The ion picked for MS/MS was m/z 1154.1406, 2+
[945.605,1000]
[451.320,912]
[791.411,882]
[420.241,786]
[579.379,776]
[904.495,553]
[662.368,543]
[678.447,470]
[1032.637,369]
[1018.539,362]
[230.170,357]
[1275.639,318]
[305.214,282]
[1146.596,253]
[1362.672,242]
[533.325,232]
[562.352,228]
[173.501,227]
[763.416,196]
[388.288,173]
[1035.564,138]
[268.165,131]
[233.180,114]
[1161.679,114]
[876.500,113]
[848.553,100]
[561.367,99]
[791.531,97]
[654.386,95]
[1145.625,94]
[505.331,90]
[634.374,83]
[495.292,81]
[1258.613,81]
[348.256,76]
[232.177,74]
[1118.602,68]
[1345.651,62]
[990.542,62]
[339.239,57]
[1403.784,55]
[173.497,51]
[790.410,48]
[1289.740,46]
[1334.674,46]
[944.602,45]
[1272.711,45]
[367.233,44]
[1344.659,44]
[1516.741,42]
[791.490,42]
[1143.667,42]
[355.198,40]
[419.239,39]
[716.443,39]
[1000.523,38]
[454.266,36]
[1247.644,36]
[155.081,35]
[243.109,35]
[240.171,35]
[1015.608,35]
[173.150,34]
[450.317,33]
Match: [+304.2071]-DLEELNQESPGLVQK[+304.2071] (99%)
Share of listed intensity explained: 86% | Backbone bonds with an ion: 14 of 14 | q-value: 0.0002
Annotation: 155.081 [int. PG]; 243.109 [int. NQ]; 268.165 [int. PGL]; 305.214 [whole tag]; 355.198 [int. SPGL]; 367.233 [int. PGLV]; 420.241 [b1]; 451.320 [y1]; 495.292 [int. PGLVQ]; 505.331 [a2]; 533.325 [b2]; 561.367 [y2-H2O]; 562.352 [y2-NH3]; 579.379 [y2]; 634.374 [a3]; 662.368 [b3]; 678.447 [y3]; 763.416 [a4]; 791.411 [b4]; 791.531 [y4]; 848.553 [y5]; 876.500 [a5]; 904.495 [b5]; 945.605 [y6]; 990.542 [a6]; 1000.523 [b6-H2O]; 1015.608 [y7-NH3]; 1018.539 [b6]; 1032.637 [y7]; 1118.602 [a7]; 1143.667 [y8-H2O]; 1145.625 [parent-NH3 2+]; 1146.596 [b7]; 1161.679 [y8]; 1247.644 [a8]; 1258.613 [b8-NH3]; 1272.711 [y9-NH3]; 1275.639 [b8]; 1289.740 [y9]; 1334.674 [a9]; 1344.659 [b9-H2O]; 1345.651 [b9-NH3]; 1362.672 [b9]; 1403.784 [y10]; 1516.741 [b11]

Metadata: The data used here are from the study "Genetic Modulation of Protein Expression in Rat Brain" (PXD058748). Sample organism: Rattus norvegicus. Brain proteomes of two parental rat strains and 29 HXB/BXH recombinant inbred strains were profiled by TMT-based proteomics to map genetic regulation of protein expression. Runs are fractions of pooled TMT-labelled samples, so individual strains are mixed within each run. Sample details: material: whole brain. Proteolytic enzyme: trypsin. Instrument: Orbitrap Fusion; fragmentation: HCD.